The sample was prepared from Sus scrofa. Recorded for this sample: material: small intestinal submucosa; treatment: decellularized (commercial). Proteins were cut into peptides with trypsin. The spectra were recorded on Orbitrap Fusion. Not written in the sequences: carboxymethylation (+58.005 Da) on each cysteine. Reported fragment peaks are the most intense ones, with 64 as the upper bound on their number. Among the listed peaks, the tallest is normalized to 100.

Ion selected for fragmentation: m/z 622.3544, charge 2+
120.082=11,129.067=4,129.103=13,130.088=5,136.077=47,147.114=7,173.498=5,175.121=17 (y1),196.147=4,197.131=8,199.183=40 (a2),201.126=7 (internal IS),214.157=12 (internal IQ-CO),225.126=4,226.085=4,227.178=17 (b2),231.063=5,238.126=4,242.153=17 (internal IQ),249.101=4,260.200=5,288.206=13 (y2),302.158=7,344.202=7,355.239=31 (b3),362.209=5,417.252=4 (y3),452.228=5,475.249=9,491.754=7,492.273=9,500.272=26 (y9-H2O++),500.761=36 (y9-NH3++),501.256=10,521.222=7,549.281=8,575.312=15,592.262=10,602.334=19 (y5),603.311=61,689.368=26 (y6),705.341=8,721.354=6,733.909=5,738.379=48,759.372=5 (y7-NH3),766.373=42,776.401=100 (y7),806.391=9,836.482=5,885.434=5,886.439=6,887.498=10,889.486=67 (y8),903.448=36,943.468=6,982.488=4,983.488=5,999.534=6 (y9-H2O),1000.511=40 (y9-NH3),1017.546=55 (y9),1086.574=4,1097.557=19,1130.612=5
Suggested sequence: IIQISSGQELR
How sure: 0.99
Elemental formula: C53H94N16O18 | Calculated mass: 1242.6932 Da | Bond coverage: 8 of 10 | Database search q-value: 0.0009 | Protein: Synaptopodin-2 (SYNPO2, A0A4X1V8J5) | Organism: Sus scrofa | Neutral mass: 1242.694 Da | Order taken from the database: G7-Q8
Probable second peptide in the scan: RGFNQYPPPTLANACR/3 at m/z 621.64, with b4 475.249, y4 521.222, y5 592.262, b5 603.311, y6 705.341, b6 766.373, y7 806.391, y8 903.448, y10 1097.557